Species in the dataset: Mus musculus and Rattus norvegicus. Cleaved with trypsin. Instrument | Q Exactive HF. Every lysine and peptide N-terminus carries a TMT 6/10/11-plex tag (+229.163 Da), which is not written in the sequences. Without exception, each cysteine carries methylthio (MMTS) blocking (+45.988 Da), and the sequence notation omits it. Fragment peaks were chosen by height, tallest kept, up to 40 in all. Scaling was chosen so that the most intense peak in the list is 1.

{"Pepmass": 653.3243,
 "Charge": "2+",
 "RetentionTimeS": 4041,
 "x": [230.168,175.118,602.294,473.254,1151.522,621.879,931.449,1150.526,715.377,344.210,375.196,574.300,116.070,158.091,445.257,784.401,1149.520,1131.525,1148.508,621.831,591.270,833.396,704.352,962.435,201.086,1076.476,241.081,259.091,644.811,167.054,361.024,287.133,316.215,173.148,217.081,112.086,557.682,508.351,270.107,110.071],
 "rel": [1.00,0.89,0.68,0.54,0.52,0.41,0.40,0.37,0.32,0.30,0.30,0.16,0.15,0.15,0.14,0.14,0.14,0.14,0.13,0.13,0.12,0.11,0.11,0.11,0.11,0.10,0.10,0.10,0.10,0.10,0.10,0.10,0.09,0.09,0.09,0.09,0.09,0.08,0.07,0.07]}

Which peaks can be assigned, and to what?
ion	m/z
y1 +R	175.118
y3 +AE	375.196
y5 +SE	591.270
y6 +L	704.352
y7 +E	833.396
y8 +E	962.435
b1 +N	344.210
b2 +E	473.254
b3 +E	602.294
b4 +L	715.377
b6 +SE	931.449
b8 +AE	1131.525
y1-NH3	158.091
y2-NH3	287.133
b5-H2O	784.401
a1	316.215
a2	445.257
a3	574.300
prec-NH3²⁺	644.811
internal EA	201.086
internal SE	217.081
internal EE-H2O	241.081
internal EE	259.091
R-NH3 immonium	112.086
intact tag	230.168

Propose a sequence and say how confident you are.
NEELSEAER
Match confidence: secure
Other candidates: nothing close

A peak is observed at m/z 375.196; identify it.
The peak at m/z 375.196 is assigned to y3, which represents the last 3 residues (AER), charge 1+.

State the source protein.
Cytoglobin (Cygb, Q921A4, Rattus norvegicus), residues 16 to 24.

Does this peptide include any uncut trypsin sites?
It has none.

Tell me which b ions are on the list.
b1, b2, b3, b4, b6 and b8.